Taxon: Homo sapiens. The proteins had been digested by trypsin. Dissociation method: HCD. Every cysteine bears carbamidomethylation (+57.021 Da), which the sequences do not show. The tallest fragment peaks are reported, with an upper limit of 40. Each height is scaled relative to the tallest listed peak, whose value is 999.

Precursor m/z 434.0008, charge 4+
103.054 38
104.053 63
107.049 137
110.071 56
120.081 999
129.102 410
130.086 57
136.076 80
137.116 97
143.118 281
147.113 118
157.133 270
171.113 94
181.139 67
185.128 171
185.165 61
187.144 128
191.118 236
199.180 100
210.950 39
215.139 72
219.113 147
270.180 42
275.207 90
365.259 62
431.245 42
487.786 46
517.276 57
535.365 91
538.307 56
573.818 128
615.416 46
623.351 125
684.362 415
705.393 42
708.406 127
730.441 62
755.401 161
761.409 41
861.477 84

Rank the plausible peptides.
FAVGIVIGRN[Deamidated]GEMIKK
Estimated probability: 0.99

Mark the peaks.
immonium M 104.053, immonium F 120.081, y1-18 129.102, y1-17 130.086, internal AV-28 143.118, y1 147.113, internal AV 171.113, a2 191.118, b2 219.113, internal VGI 270.180, y2 275.207, y9^2 517.276, y10^2 573.818, y11^2 623.351, y6 705.393, y13^2 708.406

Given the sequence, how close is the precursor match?
Compared with the calculated m/z (433.9999), the error amounts to +2.0 ppm.

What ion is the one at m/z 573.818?
At m/z 573.818 the ion is y10^2, which denotes the last 10 residues (IGRNGEMIKK), charge 2+.

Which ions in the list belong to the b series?
b2.